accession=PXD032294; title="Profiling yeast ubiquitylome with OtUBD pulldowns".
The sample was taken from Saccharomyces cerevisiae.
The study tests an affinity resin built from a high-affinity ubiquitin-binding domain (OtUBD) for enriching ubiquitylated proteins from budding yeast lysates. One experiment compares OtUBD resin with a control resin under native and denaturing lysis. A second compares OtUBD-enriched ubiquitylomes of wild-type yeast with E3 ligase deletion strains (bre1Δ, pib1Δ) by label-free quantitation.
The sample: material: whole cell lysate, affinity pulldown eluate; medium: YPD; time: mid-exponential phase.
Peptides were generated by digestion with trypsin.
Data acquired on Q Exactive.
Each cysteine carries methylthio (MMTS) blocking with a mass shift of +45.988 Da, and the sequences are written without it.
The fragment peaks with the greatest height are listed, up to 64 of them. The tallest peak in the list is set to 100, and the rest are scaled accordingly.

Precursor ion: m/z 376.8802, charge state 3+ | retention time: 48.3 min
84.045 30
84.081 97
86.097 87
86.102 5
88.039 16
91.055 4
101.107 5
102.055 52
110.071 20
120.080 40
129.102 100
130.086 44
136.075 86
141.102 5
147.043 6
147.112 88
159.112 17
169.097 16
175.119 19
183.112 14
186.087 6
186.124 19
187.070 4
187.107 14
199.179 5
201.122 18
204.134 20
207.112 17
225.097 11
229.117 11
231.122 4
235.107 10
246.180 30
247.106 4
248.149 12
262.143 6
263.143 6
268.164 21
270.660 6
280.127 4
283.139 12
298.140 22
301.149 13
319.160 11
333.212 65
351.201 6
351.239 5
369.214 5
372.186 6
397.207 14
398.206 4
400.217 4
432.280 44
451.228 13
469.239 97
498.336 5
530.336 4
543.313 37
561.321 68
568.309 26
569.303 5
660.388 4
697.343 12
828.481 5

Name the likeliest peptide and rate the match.
* DGKPAVEVSVK: 0.99

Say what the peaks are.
{"imm. E-H2O": 84.045, "imm. K-NH3": 84.081, "a1": 88.039, "imm. K": 101.107, "imm. E": 102.055, "y1-H2O": 129.102, "y1-NH3": 130.086, "y1": 147.112, "y2": 246.180, "int(PAV)": 268.164, "b3-H2O": 283.139, "b3": 301.149, "y3": 333.212, "int(PAVE)": 397.207, "b4": 398.206, "y4": 432.280, "b5-H2O": 451.228, "b5": 469.239, "y5-H2O": 543.313, "y5": 561.321, "b6": 568.309, "y6": 660.388, "b7": 697.343, "y8": 828.481}

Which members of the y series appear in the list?
y1, y2, y3, y4, y5, y6 and y8.

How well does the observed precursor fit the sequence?
Taking 376.8802 as the calculated m/z, the error equals +0.1 ppm.

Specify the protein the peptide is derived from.
Endoplasmic reticulum chaperone BiP (KAR2, P16474), residues 144 to 154.

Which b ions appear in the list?
b3, b4, b5, b6 and b7.